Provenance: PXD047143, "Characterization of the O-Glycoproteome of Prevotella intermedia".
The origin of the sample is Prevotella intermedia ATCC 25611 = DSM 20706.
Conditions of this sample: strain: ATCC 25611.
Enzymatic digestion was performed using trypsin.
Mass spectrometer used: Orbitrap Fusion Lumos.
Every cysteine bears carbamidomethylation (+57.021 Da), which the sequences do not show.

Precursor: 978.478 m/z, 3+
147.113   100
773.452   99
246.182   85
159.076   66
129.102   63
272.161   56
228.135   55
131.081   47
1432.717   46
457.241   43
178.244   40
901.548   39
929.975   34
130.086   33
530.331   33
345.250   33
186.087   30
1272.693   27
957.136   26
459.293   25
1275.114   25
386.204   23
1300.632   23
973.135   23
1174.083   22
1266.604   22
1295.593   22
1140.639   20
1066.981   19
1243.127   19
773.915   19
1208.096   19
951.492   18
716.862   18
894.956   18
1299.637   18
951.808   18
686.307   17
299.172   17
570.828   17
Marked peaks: y1 at 147.113, y8 at 773.452, y2 at 246.182, b2 at 159.076, y1-H2O at 129.102, b3 at 272.161, internal LN at 228.135, a2 at 131.081, y13 at 1432.717, b5 at 457.241, y9 at 901.548, y17++ at 929.975, y1-NH3 at 130.086, y5 at 530.331, y3 at 345.250, internal NA at 186.087, y12 at 1272.693, y4 at 459.293, b4 at 386.204, y11-NH3 at 1140.639, y13++ at 716.862, b7 at 686.307, internal ALN at 299.172, y11-NH3++ at 570.828
Top candidate: SALNANDM(+15.99)NKANQLCDQQKGSVANVVK
Conf.: 99%
Chemical formula: C118H201N39O44S2; Intensity explained: 75%; Measured neutral mass: 2932.412 Da